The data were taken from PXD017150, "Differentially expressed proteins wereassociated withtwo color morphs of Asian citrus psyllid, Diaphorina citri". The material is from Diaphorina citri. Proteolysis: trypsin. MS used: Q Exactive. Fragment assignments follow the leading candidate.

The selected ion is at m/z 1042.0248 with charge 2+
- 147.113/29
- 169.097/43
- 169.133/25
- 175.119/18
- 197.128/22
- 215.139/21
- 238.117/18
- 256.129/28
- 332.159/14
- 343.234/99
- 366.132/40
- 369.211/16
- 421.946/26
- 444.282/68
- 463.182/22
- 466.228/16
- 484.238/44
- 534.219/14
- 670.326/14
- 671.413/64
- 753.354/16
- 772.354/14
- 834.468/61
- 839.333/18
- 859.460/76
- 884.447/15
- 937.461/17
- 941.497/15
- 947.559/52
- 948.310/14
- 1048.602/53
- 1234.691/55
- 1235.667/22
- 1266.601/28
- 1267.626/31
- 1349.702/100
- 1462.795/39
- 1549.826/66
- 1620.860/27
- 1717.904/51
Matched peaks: y12+ = 1349.702; y3+ = 343.234; y16++ = 859.460; y4+ = 444.282; y14+ = 1549.826; y7+ = 671.413; y8+ = 834.468; y11+ = 1234.691; y10+ = 1048.602; y9+ = 947.559; y16+ = 1717.904; internal PASLD = 484.238; internal PA = 169.097; b3+ = 366.132; y13+ = 1462.795; y1+ = 147.113; internal PAS = 256.129; y15+ = 1620.860; internal PV-CO = 169.133; b4+ = 463.182; internal PV = 197.128; internal TL = 215.139; internal PAS-H2O = 238.117; internal PASL = 369.211; b5+ = 534.219; internal YPA = 332.159
Peptide: SDYPASLDWTLYGAVTPVK
Certainty: 0.99
Formula: C97H143N21O30
Calculated monoisotopic mass: 2082.0310 Da
Matched intensity: 81%
Cleavages seen: 13 of 18
Protein match: Cysteine protease XCP1 (LOC103506722, A0A3Q0IMI5)
Protein's organism: Diaphorina citri
Order not fixed by the main ion series: S1-Y3, G13-V15, P17-V18